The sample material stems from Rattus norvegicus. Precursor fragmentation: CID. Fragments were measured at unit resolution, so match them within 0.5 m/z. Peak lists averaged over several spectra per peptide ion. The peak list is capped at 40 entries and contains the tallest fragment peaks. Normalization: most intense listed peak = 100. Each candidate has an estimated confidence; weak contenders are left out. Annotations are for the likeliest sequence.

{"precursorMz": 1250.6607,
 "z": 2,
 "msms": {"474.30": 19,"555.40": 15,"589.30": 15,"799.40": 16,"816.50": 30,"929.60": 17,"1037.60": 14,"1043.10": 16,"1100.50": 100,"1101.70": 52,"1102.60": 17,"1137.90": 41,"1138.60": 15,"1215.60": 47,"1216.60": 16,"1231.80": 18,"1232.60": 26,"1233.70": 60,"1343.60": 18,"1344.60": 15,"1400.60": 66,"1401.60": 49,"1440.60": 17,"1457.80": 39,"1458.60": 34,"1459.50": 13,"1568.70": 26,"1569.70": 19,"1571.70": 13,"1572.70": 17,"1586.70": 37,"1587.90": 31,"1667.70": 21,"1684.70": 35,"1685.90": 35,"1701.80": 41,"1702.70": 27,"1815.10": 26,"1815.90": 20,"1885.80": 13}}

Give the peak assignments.
y4 (474.30), y5 (589.30), y7 (816.50), y8 (929.60), y10 (1100.50), y11 (1215.60), y12 (1343.60), y13 (1457.80), y14 (1586.70), y15 (1701.80), y16 (1815.10), y17 (1885.80), y19^2+ (1037.60), y21^2+ (1137.90), b8 (799.40), b13 (1400.60), b15 (1571.70), b16 (1684.70), y14-H2O (1568.70), b16-NH3 (1667.70), b14-NH3 or y13-NH3 (1440.60), y10 isotope (1101.70), y11 isotope (1216.60), y12 isotope (1344.60), b13 isotope (1401.60), y14-H2O isotope (1569.70), y15 isotope (1702.70), y16 isotope (1815.90)

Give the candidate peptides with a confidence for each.
LISLTSALDENKDGNINIDDLVK (confidence 0.99)

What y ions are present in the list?
y4, y5, y7, y8, y10, y11, y12, y13, y14, y15, y16, y17, y19 and y21.

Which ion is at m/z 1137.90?
It is y21^2+ at m/z 1137.90: the last 21 residues (SLTSALDENKDGNINIDDLVK), charge 2+.